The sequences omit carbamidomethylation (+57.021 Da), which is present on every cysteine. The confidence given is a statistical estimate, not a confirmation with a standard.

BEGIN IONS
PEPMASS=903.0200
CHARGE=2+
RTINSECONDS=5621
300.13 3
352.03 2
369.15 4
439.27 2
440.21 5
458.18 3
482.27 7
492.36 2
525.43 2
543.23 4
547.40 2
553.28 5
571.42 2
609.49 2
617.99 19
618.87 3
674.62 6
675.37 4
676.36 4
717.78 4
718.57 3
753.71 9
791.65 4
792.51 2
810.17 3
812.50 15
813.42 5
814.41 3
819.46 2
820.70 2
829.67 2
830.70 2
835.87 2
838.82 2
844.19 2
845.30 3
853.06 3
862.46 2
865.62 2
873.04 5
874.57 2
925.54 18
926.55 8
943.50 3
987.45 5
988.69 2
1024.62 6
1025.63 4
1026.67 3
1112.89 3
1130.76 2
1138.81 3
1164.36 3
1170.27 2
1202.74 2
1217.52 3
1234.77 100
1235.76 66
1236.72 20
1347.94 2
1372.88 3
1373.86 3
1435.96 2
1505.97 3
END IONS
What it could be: {"WLASIPLVIHQQMLR": 0.99}
Molecular formula: C84H137N23O19S
Mass error: +4.0 ppm
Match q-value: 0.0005
Species: Mesomycoplasma hyopneumoniae
Observed mass: 1804.025 Da
Residues the ladder does not order: A3-S4, P6-L7, Q12-R15
Annotation: 547.40 = y_4 | 675.37 = y_5 | 812.50 = y_6 | 925.54 = y_7 | 1024.62 = y_8 | 1234.77 = y_10 | 617.99 = y_10++ | 1347.94 = y_11 | 674.62 = y_11++ | 1505.97 = y_13 | 753.71 = y_13++ | 810.17 = y_14++ | 300.13 = b_2 | 458.18 = b_4 | 571.42 = b_5 | 1130.76 = b_10 | 440.21 = b_4-H2O | 553.28 = b_5-H2O | 813.42 = y_6 13C | 926.55 = y_7 13C | 1025.63 = y_8 13C | 1235.76 = y_10 13C

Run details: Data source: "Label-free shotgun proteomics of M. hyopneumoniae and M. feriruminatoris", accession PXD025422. Organisms in this study: Mesomycoplasma hyopneumoniae 232 and Mycoplasma feriruminatoris. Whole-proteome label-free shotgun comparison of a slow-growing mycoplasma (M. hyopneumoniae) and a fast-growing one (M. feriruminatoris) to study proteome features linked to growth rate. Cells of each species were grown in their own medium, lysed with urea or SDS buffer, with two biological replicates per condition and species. Sample details: strain: 232; material: cells; medium: Hayflick medium without glucose with 0.5% sodium pyruvate; time: 48 h growth. The proteins underwent trypsin digestion. MS2 spectra: CID, acquired on LTQ Orbitrap Velos. The fragment scans are low resolution (about ±0.5 m/z).